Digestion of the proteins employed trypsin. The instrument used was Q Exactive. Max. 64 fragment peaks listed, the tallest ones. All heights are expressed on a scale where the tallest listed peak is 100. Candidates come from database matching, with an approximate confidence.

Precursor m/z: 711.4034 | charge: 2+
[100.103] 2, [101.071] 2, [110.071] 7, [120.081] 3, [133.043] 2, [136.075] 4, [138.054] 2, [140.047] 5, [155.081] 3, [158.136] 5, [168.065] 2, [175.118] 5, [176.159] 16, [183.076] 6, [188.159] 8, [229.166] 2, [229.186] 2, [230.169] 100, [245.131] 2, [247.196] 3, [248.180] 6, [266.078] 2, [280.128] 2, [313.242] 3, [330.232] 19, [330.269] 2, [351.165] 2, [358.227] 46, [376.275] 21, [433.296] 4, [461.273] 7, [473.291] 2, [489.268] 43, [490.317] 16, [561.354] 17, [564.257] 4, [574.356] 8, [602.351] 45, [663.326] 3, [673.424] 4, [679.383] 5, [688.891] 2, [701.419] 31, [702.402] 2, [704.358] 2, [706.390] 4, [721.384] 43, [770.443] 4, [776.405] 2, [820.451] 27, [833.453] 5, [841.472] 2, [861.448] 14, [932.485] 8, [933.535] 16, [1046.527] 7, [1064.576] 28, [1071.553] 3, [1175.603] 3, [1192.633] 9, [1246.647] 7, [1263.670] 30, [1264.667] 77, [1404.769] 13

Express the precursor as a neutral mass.
Evaluating 2 × (m/z − 1.00728) gives 1420.792 Da.

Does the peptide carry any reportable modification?
Yes. Present: a TMT 6/10/11-plex tag on the N-terminus, carbamidomethylation on C5 and a TMT 6/10/11-plex tag on K8.

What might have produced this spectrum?
[TMT6plex]-QMLVC[Carbamidomethyl]ANK[TMT6plex]
Confidence in the match: 0.99

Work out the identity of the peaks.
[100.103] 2 unknown, [101.071] 2 imm(Q), [110.071] 7 unknown, [120.081] 3 unknown, [133.043] 2 imm(C(cam)), [136.075] 4 unknown, [138.054] 2 unknown, [140.047] 5 unknown, [155.081] 3 unknown, [158.136] 5 unknown, [168.065] 2 unknown, [175.118] 5 unknown, [176.159] 16 unknown, [183.076] 6 unknown, [188.159] 8 unknown, [229.166] 2 unknown, [229.186] 2 unknown, [230.169] 100 intact tag, [245.131] 2 internal ML, [247.196] 3 unknown, [248.180] 6 unknown, [266.078] 2 unknown, [280.128] 2 unknown, [313.242] 3 unknown, [330.232] 19 a1, [330.269] 2 unknown, [351.165] 2 unknown, [358.227] 46 b1, [376.275] 21 y1, [433.296] 4 unknown, [461.273] 7 a2, [473.291] 2 y2-17, [489.268] 43 b2, [490.317] 16 y2, [561.354] 17 y3, [564.257] 4 unknown, [574.356] 8 a3, [602.351] 45 b3, [663.326] 3 unknown, [673.424] 4 a4, [679.383] 5 unknown, [688.891] 2 unknown, [701.419] 31 b4, [702.402] 2 precursor-18^2, [704.358] 2 y4-17, [706.390] 4 unknown, [721.384] 43 y4, [770.443] 4 unknown, [776.405] 2 unknown, [820.451] 27 y5, [833.453] 5 a5, [841.472] 2 unknown, [861.448] 14 b5, [932.485] 8 b6, [933.535] 16 y6, [1046.527] 7 b7, [1064.576] 28 y7, [1071.553] 3 unknown, [1175.603] 3 unknown, [1192.633] 9 unknown, [1246.647] 7 unknown, [1263.670] 30 unknown, [1264.667] 77 unknown, [1404.769] 13 unknown

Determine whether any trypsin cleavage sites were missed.
No site was missed.

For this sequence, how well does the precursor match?
Compared with the calculated m/z (711.4041), the error amounts to -1.0 ppm.

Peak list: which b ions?
b1, b2, b3, b4, b5, b6 and b7.

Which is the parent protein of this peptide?
Elongation factor 1-alpha (NEMVEDRAFT_v1g247215, A7SSW8), residues 147 to 154 (other genes whose proteins hold it: 1).